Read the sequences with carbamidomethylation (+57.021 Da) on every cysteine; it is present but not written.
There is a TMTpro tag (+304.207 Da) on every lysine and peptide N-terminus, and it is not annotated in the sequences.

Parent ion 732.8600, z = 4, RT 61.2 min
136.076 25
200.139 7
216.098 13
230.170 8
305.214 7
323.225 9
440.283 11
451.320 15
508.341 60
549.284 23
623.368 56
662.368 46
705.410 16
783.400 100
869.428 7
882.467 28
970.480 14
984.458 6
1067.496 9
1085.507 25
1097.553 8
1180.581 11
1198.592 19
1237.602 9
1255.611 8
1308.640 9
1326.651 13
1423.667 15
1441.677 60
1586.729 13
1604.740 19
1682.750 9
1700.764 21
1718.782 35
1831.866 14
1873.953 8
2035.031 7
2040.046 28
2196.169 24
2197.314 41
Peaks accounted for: 136.076 is imm(Y), 216.098 is internal SQ, 305.214 is tag ion, 451.320 is y1, 508.341 is y2, 549.284 is y7(2+), 623.368 is y3, 783.400 is y4, 882.467 is y5, 970.480 is b7, 1067.496 is b8-H2O, 1085.507 is b8, 1097.553 is y7, 1180.581 is b9-H2O, 1198.592 is b9, 1237.602 is b10-H2O, 1255.611 is b10, 1308.640 is b11-H2O, 1326.651 is b11, 1423.667 is b12-H2O, 1441.677 is b12, 1586.729 is b13-H2O, 1604.740 is b13, 1700.764 is b14-H2O, 1718.782 is b14, 1831.866 is b15
Suggested sequence: TGGTYGEDLGADYNLSQVCDGK 0.99
Monoisotopic mass: 2927.4104 Da; Error: +0.2 ppm; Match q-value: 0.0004; Taxon: Rattus norvegicus; Residues whose order the peaks leave open: T1-E7, S16-Q17

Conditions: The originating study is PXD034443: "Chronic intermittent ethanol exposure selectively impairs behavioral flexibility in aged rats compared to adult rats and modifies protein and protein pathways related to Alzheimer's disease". The sample material stems from Rattus norvegicus. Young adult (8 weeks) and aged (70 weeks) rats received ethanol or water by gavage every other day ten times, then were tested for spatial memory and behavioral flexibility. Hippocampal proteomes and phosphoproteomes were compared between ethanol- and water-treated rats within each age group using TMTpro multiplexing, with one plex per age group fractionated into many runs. Sample conditions: material: hippocampus; time: young adult (8 weeks old at start); tmt mix: ethanol gavage and water gavage rats; fraction: 18. Digestion was done with trypsin. Instrument = Q Exactive HF.